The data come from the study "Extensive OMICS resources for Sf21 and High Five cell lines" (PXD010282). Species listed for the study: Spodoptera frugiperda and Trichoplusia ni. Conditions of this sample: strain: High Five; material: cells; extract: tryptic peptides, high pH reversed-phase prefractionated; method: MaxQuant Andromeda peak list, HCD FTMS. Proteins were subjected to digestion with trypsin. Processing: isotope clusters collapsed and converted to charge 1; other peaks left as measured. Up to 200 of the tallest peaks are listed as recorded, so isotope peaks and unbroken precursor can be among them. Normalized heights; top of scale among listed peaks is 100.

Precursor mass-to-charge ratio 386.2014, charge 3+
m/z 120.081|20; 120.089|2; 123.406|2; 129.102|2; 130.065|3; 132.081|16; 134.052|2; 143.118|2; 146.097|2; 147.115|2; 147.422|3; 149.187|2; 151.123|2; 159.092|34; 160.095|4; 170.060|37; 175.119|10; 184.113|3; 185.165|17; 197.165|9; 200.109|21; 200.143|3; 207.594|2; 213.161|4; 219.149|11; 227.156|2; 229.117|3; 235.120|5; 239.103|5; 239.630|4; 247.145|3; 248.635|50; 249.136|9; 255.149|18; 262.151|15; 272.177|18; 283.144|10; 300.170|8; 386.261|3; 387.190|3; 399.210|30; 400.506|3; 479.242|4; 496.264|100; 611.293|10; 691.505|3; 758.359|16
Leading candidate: WLVFDPHSR (near certain)
PTMs: none; Molecular formula: C55H77N15O13; Monoisotopic mass: 1155.5825 Da; Intensity explained: 73%; Backbone bonds with an ion: 7 of 8; Organism: Trichoplusia ni; Measured neutral mass: 1155.582 Da; Order taken from the database: W1-L2
Peak identities: 175.119 -> y1; 262.151 -> y2; 399.210 -> y3; 200.109 -> y3²⁺; 496.264 -> y4; 248.635 -> y4²⁺; 611.293 -> y5; 758.359 -> y6; 300.170 -> b2; 479.242 -> y4-NH3; 239.630 -> y4-H2O²⁺; 272.177 -> a2; 185.165 -> int. LV-CO; 213.161 -> int. LV; 219.149 -> int. VF-CO; 235.120 -> int. PH; 247.145 -> int. VF; 120.081 -> immonium F; 159.092 -> immonium W; 160.095 -> immonium W iso1; 249.136 -> y4²⁺ iso1